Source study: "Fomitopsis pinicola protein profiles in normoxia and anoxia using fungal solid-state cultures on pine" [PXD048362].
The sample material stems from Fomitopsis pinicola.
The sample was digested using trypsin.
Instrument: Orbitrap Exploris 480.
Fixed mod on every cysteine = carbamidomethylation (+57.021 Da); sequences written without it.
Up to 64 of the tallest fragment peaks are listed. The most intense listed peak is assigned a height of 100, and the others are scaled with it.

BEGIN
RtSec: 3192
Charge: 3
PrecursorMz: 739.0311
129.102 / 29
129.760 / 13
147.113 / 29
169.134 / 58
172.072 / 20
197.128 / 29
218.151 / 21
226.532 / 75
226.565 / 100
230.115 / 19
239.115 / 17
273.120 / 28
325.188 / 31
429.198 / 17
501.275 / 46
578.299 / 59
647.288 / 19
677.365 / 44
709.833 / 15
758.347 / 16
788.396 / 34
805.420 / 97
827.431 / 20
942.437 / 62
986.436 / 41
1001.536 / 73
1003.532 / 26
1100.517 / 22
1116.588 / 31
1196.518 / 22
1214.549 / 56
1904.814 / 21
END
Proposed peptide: NGTPSHTYGALDPVQVTQMAK (prob. 99%)
Molecular formula: C95H151N27O32S; Precursor error: -1.1 ppm; Backbone bonds with an ion: 10 of 20; Precursor neutral mass: 2214.071 Da
Matched peaks:
129.10  y1-H2O
147.11  y1
169.13  PV-CO internal
172.07  b2
197.13  PV internal
218.15  y2
230.12  TQ internal
239.12  HT internal
273.12  b3
325.19  PVQ internal
501.28  y9 2+
578.30  y5
647.29  b13-H2O 2+
677.37  y6
788.40  y7-NH3
805.42  y7
986.44  b10
1001.54  y9
1116.59  y10
1196.52  b12-H2O
1214.55  b12